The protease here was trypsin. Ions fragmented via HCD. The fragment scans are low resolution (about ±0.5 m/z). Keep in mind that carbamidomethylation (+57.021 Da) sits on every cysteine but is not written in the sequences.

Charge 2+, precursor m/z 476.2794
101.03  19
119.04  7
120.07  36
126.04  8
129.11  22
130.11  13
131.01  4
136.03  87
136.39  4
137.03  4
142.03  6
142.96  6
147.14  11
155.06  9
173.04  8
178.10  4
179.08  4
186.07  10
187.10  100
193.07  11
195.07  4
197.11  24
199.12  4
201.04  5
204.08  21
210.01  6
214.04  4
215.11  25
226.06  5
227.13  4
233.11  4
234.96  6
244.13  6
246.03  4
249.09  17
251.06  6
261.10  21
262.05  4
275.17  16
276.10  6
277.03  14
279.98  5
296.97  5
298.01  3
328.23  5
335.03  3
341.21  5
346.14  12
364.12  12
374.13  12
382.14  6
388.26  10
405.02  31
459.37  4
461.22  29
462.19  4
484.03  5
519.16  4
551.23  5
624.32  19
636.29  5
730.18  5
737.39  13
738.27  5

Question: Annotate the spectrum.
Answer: [(147.14, "y1"), (275.17, "y2"), (374.13, "y3"), (624.32, "y5"), (737.39, "y6"), (215.11, "b2"), (328.23, "b3"), (129.11, "y1-H2O"), (197.11, "b2-H2O"), (187.10, "a2"), (136.03, "imm. Y"), (738.27, "y6 isotope")]

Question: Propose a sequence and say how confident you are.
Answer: {"VDLSYVKK": "fairly confident, 95%"}

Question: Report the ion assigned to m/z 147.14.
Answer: Peak m/z 147.14 -> y1: the last residue (K), charge 1+.

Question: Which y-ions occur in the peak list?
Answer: y1, y2, y3, y5 and y6.